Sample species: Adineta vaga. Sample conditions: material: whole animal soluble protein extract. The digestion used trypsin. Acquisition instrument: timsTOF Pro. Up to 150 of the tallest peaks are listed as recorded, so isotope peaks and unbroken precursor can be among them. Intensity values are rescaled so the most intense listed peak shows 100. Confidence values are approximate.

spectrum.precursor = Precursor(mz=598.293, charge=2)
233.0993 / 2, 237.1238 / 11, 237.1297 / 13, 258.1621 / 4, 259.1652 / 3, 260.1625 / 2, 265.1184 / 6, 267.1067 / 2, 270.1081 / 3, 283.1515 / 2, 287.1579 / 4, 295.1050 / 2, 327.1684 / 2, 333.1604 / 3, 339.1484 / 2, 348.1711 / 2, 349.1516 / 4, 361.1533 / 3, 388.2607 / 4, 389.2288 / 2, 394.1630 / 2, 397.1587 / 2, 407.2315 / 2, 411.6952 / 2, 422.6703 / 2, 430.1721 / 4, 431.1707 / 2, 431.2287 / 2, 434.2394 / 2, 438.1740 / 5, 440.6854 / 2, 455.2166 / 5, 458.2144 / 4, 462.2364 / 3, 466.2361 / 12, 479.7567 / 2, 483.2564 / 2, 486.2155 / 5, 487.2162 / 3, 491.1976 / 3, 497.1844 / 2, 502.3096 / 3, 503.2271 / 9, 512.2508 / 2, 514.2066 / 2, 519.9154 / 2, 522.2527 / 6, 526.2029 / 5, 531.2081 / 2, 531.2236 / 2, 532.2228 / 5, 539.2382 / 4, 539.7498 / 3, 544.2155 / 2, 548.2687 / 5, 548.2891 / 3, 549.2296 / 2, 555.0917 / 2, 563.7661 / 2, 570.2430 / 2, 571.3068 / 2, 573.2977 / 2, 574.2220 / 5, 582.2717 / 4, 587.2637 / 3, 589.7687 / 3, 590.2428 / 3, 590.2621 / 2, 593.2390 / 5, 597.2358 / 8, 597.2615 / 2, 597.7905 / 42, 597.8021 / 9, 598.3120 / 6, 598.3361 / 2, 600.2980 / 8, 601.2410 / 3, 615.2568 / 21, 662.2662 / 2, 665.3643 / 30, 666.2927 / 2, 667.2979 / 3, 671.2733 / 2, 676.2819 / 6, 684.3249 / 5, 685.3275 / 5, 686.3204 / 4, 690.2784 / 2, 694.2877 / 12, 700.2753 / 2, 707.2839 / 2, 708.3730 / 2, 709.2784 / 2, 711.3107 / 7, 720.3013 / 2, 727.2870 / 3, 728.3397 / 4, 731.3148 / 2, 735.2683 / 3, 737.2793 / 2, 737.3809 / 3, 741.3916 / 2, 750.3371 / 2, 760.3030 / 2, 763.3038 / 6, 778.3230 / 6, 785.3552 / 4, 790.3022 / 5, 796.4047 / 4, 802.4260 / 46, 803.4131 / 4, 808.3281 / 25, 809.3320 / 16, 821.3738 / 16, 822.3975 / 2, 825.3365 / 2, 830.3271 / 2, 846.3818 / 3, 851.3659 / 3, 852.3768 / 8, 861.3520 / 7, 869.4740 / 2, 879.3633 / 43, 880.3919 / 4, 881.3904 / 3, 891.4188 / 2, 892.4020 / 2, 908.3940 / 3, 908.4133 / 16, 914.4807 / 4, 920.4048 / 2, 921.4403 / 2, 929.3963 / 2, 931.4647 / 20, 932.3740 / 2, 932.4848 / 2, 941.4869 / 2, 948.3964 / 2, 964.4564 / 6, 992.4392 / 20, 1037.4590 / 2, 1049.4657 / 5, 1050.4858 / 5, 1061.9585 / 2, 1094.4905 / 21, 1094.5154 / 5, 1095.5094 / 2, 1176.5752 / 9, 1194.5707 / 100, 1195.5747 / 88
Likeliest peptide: TYEHYNAIGK
Match confidence: almost certain, 99%
Next best: none close
Modified residues: none; Backbone bonds with an ion: 9 of 9; Order not shown by the fragments: none
Interpreted peaks:
237.1238: a2+
265.1184: b2+
349.1516: YNA internal
388.2607: y4+
394.1630: b3+
430.1721: YEH internal
462.2364: YNAI internal
466.2361: y8++
503.2271: a4+
531.2236: b4+
544.2155: EHYN internal
589.7687: parent-NH3++
593.2390: YEHY internal
665.3643: y6+
666.2927: a5+
676.2819: b5-H2O+
694.2877: b5+
790.3022: b6-H2O+
802.4260: y7+
808.3281: b6+
809.3320: b6+ isotope
851.3659: a7+
861.3520: b7-H2O+
879.3633: b7+
931.4647: y8+
964.4564: a8+
992.4392: b8+
1049.4657: b9+
1094.5154: y9+
1095.5094: y9+ isotope
1195.5747: parent+